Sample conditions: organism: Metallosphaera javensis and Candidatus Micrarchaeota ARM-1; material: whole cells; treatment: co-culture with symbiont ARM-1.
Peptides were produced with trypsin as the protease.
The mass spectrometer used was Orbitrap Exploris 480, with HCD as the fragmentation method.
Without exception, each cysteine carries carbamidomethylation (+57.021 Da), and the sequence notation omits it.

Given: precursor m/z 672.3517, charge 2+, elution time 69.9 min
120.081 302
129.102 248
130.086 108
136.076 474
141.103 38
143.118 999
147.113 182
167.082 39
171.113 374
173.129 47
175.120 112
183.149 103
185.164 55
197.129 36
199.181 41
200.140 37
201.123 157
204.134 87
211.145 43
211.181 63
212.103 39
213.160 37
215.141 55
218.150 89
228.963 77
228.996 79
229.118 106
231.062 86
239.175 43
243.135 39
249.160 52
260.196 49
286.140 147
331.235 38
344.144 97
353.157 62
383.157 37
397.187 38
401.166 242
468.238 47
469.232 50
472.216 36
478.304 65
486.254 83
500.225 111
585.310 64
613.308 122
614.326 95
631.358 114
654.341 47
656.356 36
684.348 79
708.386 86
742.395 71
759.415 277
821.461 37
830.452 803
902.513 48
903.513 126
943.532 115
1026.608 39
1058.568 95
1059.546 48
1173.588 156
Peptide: GIDEVAQHYLAK (99%)
Modified residues: none
Theoretical neutral mass: 1342.6881 Da
Intensity explained: 61%
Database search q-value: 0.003
Peak annotations:
120.081 302 unknown
129.102 248 y1-H2O
130.086 108 y1-NH3
136.076 474 imm Y
141.103 38 unknown
143.118 999 a2
147.113 182 y1
167.082 39 unknown
171.113 374 b2
173.129 47 unknown
175.120 112 unknown
183.149 103 unknown
185.164 55 unknown
197.129 36 unknown
199.181 41 unknown
200.140 37 y2-H2O
201.123 157 y2-NH3
204.134 87 unknown
211.145 43 unknown
211.181 63 unknown
212.103 39 unknown
213.160 37 unknown
215.141 55 unknown
218.150 89 y2
228.963 77 unknown
228.996 79 unknown
229.118 106 internal ID
231.062 86 unknown
239.175 43 unknown
243.135 39 unknown
249.160 52 unknown
260.196 49 unknown
286.140 147 b3
331.235 38 y3
344.144 97 internal DEV
353.157 62 unknown
383.157 37 unknown
397.187 38 unknown
401.166 242 unknown
468.238 47 unknown
469.232 50 unknown
472.216 36 unknown
478.304 65 unknown
486.254 83 unknown
500.225 111 internal AQHY
585.310 64 unknown
613.308 122 unknown
614.326 95 y5-NH3
631.358 114 y5
654.341 47 unknown
656.356 36 unknown
684.348 79 unknown
708.386 86 unknown
742.395 71 y6-NH3
759.415 277 y6
821.461 37 unknown
830.452 803 y7
902.513 48 unknown
903.513 126 unknown
943.532 115 unknown
1026.608 39 unknown
1058.568 95 y9
1059.546 48 unknown
1173.588 156 y10